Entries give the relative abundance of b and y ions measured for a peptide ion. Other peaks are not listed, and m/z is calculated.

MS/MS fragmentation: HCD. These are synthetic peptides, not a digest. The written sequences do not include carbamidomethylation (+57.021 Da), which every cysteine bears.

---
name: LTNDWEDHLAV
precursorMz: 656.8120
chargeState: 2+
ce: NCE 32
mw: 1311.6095
mass_to_charge: [118.0863, 189.1234, 215.1390, 302.2074, 439.2664, 444.2089, 554.2933, 598.2725, 683.3359, 869.4152, 984.4421, 1011.4166, 1098.4851, 1195.5378, 1199.5327]
ab: [28, 37, 100, 11, 40, 24, 28, 9, 36, 61, 61, 49, 96, 9, 51]
assignment: ["y1", "y2", "b2", "y3", "y4", "b4", "y5", "b10(2+)", "y6", "y7", "y8", "b8", "y9", "b10", "y10"]

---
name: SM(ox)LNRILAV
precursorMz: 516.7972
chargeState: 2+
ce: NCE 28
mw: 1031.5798
mass_to_charge: [118.0863, 189.1234, 235.0747, 302.2074, 309.6550, 348.1588, 366.1971, 422.7391, 458.2577, 571.3926, 618.3028, 685.4355, 731.3868, 798.5196, 844.4709, 915.5081]
ab: [34, 65, 33, 5, 20, 6, 33, 28, 18, 5, 24, 25, 70, 84, 100, 44]
assignment: ["y1", "y2", "b2", "y3", "b5(2+)", "b3", "b6(2+)", "b7(2+)", "b8(2+)", "y5", "b5", "y6", "b6", "y7", "b7", "b8"]

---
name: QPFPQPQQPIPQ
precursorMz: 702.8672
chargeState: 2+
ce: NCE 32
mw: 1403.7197
mass_to_charge: [147.0764, 226.1186, 244.1292, 373.1870, 470.2398, 598.2984, 823.4097, 951.4683, 1161.6051, 1258.6578]
ab: [37, 14, 100, 5, 6, 9, 4, 13, 7, 2]
assignment: ["y1", "b2", "y2", "b3", "b4", "b5", "b7", "b8", "b10", "b11"]

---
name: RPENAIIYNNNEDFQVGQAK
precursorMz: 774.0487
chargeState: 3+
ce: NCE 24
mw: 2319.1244
mass_to_charge: [147.1128, 218.1499, 284.6455, 341.1876, 346.2085, 397.7296, 403.2299, 479.2613, 497.2467, 502.2984, 536.2827, 568.2725, 568.2838, 593.3042, 625.2940, 630.3569, 650.3256, 681.3679, 714.8469, 763.8472, 772.3604, 777.4254, 794.4519, 892.4523, 909.9239, 957.5153, 959.4581, 1021.4949, 1071.5582, 1135.5378, 1185.6011, 1249.5808, 1299.6440, 1363.6237, 1526.6870]
ab: [12, 21, 2, 9, 5, 6, 54, 6, 3, 28, 2, 25, 25, 10, 4, 17, 8, 73, 10, 15, 5, 24, 100, 79, 3, 29, 6, 22, 14, 15, 7, 14, 4, 10, 6]
assignment: ["y1", "y2", "b5(2+)", "b6(2+)", "y3", "b7(2+)", "y4", "b8(2+)", "b4", "y5", "b9(2+)", "y10(2+)", "b5", "b10(2+)", "y11(2+)", "y6", "b11(2+)", "b6", "b12(2+)", "y13(2+)", "b13(2+)", "y7", "b7", "y8", "b15(2+)", "b8", "b16(2+)", "y9", "b9", "y10", "b10", "y11", "b11", "y12", "y13"]